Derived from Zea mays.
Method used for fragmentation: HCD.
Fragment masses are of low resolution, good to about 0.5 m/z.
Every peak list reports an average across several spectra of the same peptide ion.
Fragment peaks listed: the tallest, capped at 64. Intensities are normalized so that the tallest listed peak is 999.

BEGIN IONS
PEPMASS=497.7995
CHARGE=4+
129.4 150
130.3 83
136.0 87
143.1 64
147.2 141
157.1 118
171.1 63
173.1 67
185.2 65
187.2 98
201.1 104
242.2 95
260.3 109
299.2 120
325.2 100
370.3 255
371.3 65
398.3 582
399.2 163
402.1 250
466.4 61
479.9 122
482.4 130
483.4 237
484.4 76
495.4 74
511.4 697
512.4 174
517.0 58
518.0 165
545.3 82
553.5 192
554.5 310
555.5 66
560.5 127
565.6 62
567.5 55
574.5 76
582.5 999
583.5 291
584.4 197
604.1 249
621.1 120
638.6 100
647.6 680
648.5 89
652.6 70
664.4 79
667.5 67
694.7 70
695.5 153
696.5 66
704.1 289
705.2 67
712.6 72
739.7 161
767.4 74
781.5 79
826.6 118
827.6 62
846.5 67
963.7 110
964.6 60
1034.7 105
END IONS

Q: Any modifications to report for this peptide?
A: None to report.

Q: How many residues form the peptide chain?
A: Peptide length = 19 residues.

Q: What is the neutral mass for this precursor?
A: First m/z − 1.00728, then × 4: 1987.169 Da.

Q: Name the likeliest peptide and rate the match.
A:
1. RAAVLALSTAAHNKPNLIK (confident)

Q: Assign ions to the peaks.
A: 147.2 (y1), 242.2 (y2-H2O), 260.3 (y2), 299.2 (b3), 370.3 (a4), 398.3 (b4), 399.2 (b4 13C), 482.4 (y8++), 483.4 (a5), 511.4 (b5), 512.4 (b5 13C), 518.0 (y9++), 553.5 (y10++), 554.5 (a6), 582.5 (b6), 583.5 (b6 13C), 584.4 (y5), 604.1 (y11++), 647.6 (y12++), 667.5 (a7), 695.5 (b7), 696.5 (b7 13C), 704.1 (y13++), 712.6 (y6), 739.7 (y14++), 826.6 (y7), 827.6 (y7 13C), 963.7 (y8), 964.6 (y8 13C), 1034.7 (y9)

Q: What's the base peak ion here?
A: m/z 582.5 corresponds to b6, i.e. the first 6 residues (RAAVLA), charge 1+.